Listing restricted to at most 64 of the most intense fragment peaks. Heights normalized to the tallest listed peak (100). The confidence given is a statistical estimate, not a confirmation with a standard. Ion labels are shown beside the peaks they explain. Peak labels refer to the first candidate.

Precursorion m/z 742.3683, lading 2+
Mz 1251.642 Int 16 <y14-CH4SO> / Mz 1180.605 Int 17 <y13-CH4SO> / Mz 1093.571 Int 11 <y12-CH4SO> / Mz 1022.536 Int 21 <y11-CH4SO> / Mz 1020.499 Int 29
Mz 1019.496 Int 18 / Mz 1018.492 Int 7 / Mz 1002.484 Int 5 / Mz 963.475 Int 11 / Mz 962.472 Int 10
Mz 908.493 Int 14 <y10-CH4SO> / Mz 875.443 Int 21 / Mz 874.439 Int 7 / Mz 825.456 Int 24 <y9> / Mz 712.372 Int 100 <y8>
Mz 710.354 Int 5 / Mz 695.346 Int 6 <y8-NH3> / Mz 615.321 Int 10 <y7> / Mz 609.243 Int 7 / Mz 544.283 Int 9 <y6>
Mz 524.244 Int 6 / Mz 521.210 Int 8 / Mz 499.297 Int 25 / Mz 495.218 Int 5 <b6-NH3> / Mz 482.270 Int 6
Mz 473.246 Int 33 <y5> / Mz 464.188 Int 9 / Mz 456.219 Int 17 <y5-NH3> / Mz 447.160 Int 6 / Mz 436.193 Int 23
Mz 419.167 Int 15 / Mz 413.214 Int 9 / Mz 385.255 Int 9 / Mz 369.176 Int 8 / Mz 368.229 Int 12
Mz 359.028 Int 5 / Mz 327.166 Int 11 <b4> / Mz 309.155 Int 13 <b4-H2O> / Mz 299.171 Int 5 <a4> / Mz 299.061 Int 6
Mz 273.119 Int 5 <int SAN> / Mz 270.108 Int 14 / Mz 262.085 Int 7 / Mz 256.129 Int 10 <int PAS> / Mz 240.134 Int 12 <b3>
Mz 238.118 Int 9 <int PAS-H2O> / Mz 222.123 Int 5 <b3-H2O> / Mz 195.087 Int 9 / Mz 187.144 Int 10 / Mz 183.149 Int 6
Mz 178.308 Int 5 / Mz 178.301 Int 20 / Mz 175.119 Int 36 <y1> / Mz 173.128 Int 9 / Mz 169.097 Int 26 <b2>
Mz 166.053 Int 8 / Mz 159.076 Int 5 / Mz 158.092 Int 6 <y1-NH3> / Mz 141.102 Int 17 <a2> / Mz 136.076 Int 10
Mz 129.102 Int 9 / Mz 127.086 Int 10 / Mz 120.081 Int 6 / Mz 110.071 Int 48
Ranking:
#1 APASANM(+15.99)LPAAPGSGR (confidence 0.99)
Modifications: oxidation on M7; Calculated monoisotopic mass: 1482.7249 Da; Mass error: -1.9 ppm; Matched intensity: 50%; Bond coverage: 9 of 15; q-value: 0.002; Source protein: separase (O3P69_008877, A0AAW0TS28); Position in protein: 45-60; Organism: Scylla paramamosain; Order not shown by the fragments: A1-P2, A5-M7, P12-G15

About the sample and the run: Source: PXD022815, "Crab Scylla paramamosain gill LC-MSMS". Taxonomy: Scylla paramamosain. The protease here was trypsin. Instrument and fragmentation method: Orbitrap Fusion Lumos, HCD.